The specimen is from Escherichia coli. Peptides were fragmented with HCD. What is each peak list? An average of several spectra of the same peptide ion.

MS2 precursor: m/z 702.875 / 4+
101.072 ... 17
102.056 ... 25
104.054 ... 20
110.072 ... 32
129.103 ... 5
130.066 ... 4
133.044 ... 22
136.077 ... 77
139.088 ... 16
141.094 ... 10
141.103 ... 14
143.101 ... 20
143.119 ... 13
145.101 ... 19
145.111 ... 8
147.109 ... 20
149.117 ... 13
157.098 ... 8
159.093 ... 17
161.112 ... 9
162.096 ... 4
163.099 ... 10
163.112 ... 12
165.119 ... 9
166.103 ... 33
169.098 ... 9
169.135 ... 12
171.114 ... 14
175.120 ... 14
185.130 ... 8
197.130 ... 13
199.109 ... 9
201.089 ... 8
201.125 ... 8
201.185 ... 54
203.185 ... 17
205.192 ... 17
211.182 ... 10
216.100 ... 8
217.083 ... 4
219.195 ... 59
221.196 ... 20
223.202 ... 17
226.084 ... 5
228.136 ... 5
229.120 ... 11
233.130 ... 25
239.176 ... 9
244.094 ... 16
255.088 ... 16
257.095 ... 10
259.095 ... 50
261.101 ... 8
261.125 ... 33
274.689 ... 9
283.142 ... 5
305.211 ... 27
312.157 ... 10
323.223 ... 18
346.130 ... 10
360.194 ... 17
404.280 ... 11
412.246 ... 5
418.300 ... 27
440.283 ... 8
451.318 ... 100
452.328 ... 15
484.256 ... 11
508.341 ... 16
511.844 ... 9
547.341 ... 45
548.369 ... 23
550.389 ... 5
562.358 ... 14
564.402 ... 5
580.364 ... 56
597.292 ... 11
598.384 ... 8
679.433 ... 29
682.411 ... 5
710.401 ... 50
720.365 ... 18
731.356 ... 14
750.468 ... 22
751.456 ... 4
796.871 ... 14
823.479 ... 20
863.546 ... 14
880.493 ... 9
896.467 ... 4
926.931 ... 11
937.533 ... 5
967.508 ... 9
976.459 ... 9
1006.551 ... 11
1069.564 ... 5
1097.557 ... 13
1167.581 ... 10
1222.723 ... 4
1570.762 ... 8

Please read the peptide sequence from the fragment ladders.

With m/z 702.875 and charge 4+, the precursor has a neutral mass of 2807.471 Da.

y series read C-terminus first; origin at water plus a proton (19.018):
y1 451.318: +432.300 = K(+304.21)
y2 580.364: +129.046 = E
y3 679.433: +99.069 = V
y4 750.468: +71.035 = A
y5 863.546: +113.078 = L/I
y(n) 1222.723: +359.177 = residues left unassigned
End of the y ladder to MH+: 1585.76 = residues left unassigned

b ions read from the N-terminal end; the starting point is a proton (1.007):
b1 418.300: +417.293 = L/I with the terminal +304.21
b2 547.341: +129.041 = E
b3 710.401: +163.060 = Y
b4 823.479: +113.078 = L/I
b5 880.493: +57.014 = G
b6 937.533: +57.040 = G
b(n) 1097.557: +160.024 = a gap that could be C + G

Across the two ladders, b 1097.557 to the complement of y 1222.723: 489.21 = residues left unassigned

Together the steps give [+304.2054]-LEYLGG[160.024 Da][489.21 Da][359.177 Da]LAVEK[+304.2054], with each open stretch written as its mass. Any L could be I.

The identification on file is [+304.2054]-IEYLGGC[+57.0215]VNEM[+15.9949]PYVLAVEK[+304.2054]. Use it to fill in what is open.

160.024 = C[+57.0215] (calculated 160.031)
489.21 = VNEM[+15.9949] (calculated 489.189)
359.177 = PYV (calculated 359.185)
The whole peptide comes to 2807.470 Da, against 2807.471 measured.

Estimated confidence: almost certain, 99%
Peak identities: y1 = 451.318 | y2 = 580.364 | y3 = 679.433 | y4 = 750.468 | y5 = 863.546 | y8 = 1222.723 | b1 = 418.300 | b2 = 547.341 | b3 = 710.401 | b4 = 823.479 | b5 = 880.493 | b6 = 937.533 | b7 = 1097.557 | y2-H2O = 562.358 | a3 = 682.411 | a7 = 1069.564 | int(LGG) = 228.136 | int(PYV) = 360.194 | imm E = 102.056 | imm M = 104.054 | imm C(cam) = 133.044 | imm Y = 136.077 | whole tag = 305.211 | y1 isotope = 452.328